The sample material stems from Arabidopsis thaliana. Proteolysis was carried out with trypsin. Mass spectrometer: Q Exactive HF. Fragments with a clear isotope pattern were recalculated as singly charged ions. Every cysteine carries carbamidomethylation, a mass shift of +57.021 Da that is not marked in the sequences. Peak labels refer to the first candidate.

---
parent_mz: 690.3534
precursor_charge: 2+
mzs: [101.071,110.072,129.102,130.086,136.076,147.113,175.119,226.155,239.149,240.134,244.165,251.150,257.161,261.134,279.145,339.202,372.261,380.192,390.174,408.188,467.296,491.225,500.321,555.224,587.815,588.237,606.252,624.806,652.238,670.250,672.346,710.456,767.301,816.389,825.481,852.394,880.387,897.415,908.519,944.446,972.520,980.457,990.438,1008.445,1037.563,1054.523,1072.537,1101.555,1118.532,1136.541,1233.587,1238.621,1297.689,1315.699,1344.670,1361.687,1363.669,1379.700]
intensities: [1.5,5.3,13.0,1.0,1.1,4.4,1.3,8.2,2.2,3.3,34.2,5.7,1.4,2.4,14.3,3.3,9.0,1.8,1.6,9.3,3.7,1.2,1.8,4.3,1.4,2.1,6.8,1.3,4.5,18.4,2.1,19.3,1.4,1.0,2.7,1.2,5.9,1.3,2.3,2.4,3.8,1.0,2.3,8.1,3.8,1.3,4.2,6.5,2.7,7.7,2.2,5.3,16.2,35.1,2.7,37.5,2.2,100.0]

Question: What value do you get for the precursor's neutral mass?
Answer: 1378.692 Da, where the mass equals 2 times (m/z − 1.00728).

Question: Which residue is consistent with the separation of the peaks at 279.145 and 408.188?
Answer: Gap: 129.043 | Match: glutamate (E) | Residue mass: 129.043

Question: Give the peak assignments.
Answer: 147.11 (y1 +K), 244.17 (y2 +P), 372.26 (y3 +K), 500.32 (y4 +Q), 710.46 (y6 +PL), 825.48 (y7 +D), 972.52 (y8 +M[Oxidation]), 1101.56 (y9 +E), 1238.62 (y10 +H), 279.15 (b2 +[Formyl]-LH), 408.19 (b3 +E), 555.22 (b4 +M[Oxidation]), 670.25 (b5 +D), 767.30 (b6 +P), 880.39 (b7 +L), 1008.45 (b8 +Q), 1136.54 (b9 +K), 1233.59 (b10 +P), 129.10 (y1-H2O), 130.09 (y1-NH3), 226.16 (y2-H2O), 908.52 (y8-CH4SO), 1037.56 (y9-CH4SO), 261.13 (b2-H2O), 390.17 (b3-H2O), 491.23 (b4-CH4SO), 606.25 (b5-CH4SO), 652.24 (b5-H2O), 816.39 (b7-CH4SO), 944.45 (b8-CH4SO), 990.44 (b8-H2O), 1072.54 (b9-CH4SO), 1118.53 (b9-H2O), 251.15 (a2), 380.19 (a3), 852.39 (a7), 980.46 (a8), 1379.70 (prec), 257.16 (int(QK)), 339.20 (int(PLQ)), 467.30 (int(PLQK)), 101.07 (imm Q), 110.07 (imm H)

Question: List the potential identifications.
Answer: [Formyl]-LHEM[Oxidation]DPLQKPK
Assignment confidence: good

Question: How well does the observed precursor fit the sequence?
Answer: Theory gives m/z 690.3530; the error is then +0.6 ppm.

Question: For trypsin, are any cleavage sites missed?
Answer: No, none.

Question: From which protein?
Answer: Phenylalanine ammonia-lyase 4 (PAL4, Q9SS45), residues 328 to 338; the same sequence is also encoded elsewhere (other genes: 3).